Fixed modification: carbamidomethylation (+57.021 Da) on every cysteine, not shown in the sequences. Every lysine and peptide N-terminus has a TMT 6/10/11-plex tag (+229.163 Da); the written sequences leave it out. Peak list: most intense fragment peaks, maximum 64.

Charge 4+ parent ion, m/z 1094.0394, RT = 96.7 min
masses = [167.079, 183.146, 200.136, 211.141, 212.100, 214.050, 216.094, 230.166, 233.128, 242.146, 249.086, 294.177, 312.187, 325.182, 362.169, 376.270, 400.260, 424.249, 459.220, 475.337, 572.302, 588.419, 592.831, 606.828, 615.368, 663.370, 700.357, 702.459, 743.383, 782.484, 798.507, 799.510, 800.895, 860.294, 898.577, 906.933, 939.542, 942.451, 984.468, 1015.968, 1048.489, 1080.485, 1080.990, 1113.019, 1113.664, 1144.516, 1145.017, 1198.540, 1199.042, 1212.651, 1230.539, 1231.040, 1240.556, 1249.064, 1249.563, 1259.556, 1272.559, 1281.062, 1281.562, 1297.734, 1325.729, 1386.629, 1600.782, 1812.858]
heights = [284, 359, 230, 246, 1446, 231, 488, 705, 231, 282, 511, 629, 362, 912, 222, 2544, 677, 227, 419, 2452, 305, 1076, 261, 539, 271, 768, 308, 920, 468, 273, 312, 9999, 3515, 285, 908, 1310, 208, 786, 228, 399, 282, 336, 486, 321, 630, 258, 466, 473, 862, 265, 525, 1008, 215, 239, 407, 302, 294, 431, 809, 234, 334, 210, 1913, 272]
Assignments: 376.270: y1; 475.337: y2; 588.419: y3; 702.459: y4; 799.510: y5; 400.260: y5++; 898.577: y6; 1113.664: y8; 615.368: b3; 939.542: b6; 1212.651: b8; 606.828: b8++; 1325.729: b9; 663.370: b9++; 743.383: b10++; 1600.782: b11; 800.895: b11++; 1812.858: b13; 906.933: b13++; 942.451: b14++; 1015.968: b15++; 1080.485: b16++; 1144.516: b17++; 1230.539: b19++; 1281.062: b20++; 782.484: y5-NH3; 1272.559: b20-NH3++; 1297.734: a9; 183.146: internal PL-CO; 211.141: internal PL; 212.100: internal PN; 216.094: internal QS; 242.146: internal LQ; 249.086: internal TM(ox); 294.177: internal TPL-H2O; 312.187: internal TPL; 325.182: internal PVQ; 362.169: internal LTM(ox); 424.249: internal VPNI; 459.220: internal PLTM(ox); 572.302: internal PLTM(ox)L; 700.357: internal PLTM(ox)LQ; 230.166: whole tag; 1080.990: b16++ 13C; 1145.017: b17++ 13C; 1231.040: b19++ 13C; 1281.562: b20++ 13C
Top candidate: QTRPVQSWLCDPDAM(ox)EQGDTPLTM(ox)LQSQVPNIVK, probability 0.99
Chemical formula: C182[13C]8H308N48[15N]2O61S3
Calculated mass: 4372.1907 Da
Precursor mass error: -14.2 ppm
Bond coverage: 20 of 33
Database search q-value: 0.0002
Source protein: Cullin-associated NEDD8-dissociated protein 1 (Cand1, Q6ZQ38)
Measured neutral mass: 4372.128 Da

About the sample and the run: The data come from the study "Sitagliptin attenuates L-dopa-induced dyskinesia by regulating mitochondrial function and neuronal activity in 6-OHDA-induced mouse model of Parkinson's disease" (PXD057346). Derived from Mus musculus. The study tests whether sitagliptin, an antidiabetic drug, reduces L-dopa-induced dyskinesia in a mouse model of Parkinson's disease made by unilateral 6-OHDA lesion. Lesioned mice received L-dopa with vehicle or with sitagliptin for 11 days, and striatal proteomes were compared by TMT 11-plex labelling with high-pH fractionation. Recorded for this sample: run type: fraction series; material: striatum; mixed conditions: vehicle + L-dopa and sitagliptin + L-dopa; fraction: fraction 07. Proteolysis: trypsin. For these measurements the instrument was Orbitrap Exploris 240 and fragmentation was done by HCD.